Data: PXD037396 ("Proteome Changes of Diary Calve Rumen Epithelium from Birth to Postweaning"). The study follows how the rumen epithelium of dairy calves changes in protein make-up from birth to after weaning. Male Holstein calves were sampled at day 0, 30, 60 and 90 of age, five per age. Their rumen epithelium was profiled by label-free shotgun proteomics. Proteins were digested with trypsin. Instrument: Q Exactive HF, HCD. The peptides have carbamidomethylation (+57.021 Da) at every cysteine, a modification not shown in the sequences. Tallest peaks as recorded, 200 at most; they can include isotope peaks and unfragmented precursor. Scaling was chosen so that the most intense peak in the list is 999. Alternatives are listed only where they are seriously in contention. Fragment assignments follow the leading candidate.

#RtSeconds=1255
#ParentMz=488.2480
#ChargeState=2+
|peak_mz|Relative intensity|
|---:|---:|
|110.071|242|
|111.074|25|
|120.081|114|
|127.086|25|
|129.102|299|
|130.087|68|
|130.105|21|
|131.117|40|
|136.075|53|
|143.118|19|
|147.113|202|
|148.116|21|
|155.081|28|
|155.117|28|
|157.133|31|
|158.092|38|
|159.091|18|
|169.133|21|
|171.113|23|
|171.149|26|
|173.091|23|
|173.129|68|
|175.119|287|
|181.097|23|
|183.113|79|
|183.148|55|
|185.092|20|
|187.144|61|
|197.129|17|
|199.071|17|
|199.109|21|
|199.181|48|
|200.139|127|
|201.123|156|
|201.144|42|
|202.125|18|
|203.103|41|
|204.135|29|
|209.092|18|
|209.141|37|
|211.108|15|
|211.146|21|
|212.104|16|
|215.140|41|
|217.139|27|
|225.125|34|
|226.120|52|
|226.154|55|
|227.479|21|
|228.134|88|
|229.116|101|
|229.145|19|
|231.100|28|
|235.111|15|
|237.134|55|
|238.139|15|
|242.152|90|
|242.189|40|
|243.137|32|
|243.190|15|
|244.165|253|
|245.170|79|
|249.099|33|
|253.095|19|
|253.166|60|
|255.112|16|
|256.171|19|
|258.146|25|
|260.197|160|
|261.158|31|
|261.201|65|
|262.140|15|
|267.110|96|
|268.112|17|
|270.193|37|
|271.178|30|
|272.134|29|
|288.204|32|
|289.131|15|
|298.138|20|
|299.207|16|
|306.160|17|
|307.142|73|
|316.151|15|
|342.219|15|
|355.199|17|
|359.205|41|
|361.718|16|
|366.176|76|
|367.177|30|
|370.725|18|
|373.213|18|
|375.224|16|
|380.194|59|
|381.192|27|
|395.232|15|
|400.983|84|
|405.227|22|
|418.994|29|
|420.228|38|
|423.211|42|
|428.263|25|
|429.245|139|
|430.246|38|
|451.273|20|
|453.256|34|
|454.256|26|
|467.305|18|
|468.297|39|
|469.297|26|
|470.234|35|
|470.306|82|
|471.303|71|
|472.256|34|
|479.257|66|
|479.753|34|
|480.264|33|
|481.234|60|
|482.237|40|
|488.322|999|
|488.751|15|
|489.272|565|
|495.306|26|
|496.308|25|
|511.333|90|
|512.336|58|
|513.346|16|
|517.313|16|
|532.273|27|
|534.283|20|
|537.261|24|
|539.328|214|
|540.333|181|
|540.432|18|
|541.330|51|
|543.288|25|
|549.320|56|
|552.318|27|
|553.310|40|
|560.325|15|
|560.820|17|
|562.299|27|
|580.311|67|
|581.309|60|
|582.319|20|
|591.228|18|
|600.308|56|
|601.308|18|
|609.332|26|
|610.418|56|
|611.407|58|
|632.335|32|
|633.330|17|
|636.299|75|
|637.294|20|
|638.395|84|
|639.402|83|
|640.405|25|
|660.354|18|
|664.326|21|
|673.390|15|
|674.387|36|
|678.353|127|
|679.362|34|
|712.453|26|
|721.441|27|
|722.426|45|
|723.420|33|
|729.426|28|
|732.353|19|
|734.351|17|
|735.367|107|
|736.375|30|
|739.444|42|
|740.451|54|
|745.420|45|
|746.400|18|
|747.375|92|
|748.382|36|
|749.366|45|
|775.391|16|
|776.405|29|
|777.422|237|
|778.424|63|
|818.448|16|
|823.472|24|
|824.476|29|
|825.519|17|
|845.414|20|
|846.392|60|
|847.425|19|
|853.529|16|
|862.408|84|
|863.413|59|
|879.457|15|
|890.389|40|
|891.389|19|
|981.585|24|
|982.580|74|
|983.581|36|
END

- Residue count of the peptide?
  The peptide is 9 residues long.

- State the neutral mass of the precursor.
  974.481 Da, from (m/z − 1.00728) × 2.

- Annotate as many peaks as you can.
  147.113 is y1 +K, 204.135 is y2 +G, 429.245 is y4 +PQ, 543.288 is y5 +N, 600.308 is y6 +G, 747.375 is y7 +F, 862.408 is y8 +D, 229.116 is b2 +LD, 129.102 is y1-H2O, 130.087 is y1-NH3, 211.108 is b2-H2O, 201.123 is a2, 120.081 is imm. F, 130.105 is y1-H2O M+1, 148.116 is y1 M+1, 202.125 is a2 M+1, 430.246 is y4 M+1, 601.308 is y6 M+1, 748.382 is y7 M+1, 863.413 is y8 M+1

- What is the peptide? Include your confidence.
  LDFGNPQGK 0.99